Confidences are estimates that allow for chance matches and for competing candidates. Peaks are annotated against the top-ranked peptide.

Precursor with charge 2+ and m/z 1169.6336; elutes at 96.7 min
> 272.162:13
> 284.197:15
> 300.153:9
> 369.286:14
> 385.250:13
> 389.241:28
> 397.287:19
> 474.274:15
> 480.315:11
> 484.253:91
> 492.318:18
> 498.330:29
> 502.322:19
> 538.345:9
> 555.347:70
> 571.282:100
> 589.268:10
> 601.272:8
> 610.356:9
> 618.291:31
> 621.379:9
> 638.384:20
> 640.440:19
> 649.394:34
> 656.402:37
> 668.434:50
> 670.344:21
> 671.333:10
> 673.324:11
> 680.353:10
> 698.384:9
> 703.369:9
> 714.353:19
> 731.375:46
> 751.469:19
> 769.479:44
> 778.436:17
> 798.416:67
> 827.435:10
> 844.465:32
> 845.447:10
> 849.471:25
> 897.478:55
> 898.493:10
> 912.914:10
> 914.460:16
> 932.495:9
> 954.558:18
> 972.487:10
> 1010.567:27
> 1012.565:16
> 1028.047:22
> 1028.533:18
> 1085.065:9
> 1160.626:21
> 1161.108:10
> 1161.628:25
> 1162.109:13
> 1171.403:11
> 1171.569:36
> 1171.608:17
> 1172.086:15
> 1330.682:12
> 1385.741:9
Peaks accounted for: -
Proposed peptide: not identified

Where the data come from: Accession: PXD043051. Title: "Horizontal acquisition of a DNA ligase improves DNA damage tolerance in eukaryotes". The sample was obtained from Adineta vaga. Sample conditions: material: whole animal soluble protein extract. Enzyme: trypsin. For these measurements the instrument was timsTOF Pro.